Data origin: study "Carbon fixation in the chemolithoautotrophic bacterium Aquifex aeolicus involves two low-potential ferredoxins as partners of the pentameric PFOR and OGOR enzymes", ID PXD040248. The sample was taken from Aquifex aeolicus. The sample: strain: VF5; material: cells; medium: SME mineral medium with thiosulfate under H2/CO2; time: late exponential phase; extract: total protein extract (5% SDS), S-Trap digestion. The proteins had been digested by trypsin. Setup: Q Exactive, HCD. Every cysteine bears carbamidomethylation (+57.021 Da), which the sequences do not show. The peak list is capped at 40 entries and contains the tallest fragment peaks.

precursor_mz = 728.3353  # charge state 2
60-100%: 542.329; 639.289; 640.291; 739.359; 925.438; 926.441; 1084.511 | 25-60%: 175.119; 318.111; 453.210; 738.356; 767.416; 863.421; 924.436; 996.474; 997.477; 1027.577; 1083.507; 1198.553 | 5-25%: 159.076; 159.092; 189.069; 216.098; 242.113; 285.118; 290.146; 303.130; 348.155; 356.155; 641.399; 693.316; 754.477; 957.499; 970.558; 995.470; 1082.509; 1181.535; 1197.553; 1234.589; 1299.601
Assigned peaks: {"175.119": "y1", "290.146": "y2", "453.210": "y3", "639.289": "y4", "738.356": "y5", "924.436": "y6", "995.470": "y7", "1082.509": "y8", "159.076": "b2", "640.291": "y10-H2O²⁺", "242.113": "b3-H2O", "356.155": "b4-H2O", "285.118": "int STN-H2O", "303.130": "int STN", "159.092": "immonium W"}
Peptide call: ASTNSAWVWYDR
Posterior probability: 99%
Close rivals: -
PTMs: none
Molecular formula: C66H90N18O20
Precursor mass error: -1.3 ppm
Bonds covered: 9 of 11
Source protein: Ferredoxin oxidoreductase 2 subunit ForD (forD2, O67232)
Position in protein: 34-45
Species: Aquifex aeolicus
Measured neutral mass: 1454.656 Da
Order not shown by the fragments: A1-S2, T3-N4